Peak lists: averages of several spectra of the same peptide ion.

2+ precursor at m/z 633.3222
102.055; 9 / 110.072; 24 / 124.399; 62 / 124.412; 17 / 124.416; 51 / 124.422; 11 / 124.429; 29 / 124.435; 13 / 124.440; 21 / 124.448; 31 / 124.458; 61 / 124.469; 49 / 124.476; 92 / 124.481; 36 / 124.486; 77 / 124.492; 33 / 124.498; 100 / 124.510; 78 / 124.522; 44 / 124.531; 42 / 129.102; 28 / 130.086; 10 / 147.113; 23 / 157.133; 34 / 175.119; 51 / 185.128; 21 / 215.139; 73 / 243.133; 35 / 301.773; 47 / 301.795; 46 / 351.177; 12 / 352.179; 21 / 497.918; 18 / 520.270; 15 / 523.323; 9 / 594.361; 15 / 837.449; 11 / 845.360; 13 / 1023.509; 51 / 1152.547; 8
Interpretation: LEGENEATFKK - high
Chemical formula: C55H88N14O20 | Order not shown by the fragments: G3-E4, N5-E6, T8-K10
Peak labels: 102.055 -> imm. E, 129.102 -> y1-H2O+, 130.086 -> y1-NH3+, 147.113 -> y1+, 215.139 -> a2+, 243.133 -> b2+, 523.323 -> y4+, 594.361 -> y5+, 837.449 -> y7+, 1023.509 -> y9+, 1152.547 -> y10+

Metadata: Source organism: Escherichia coli. MS2 fragmentation method: HCD.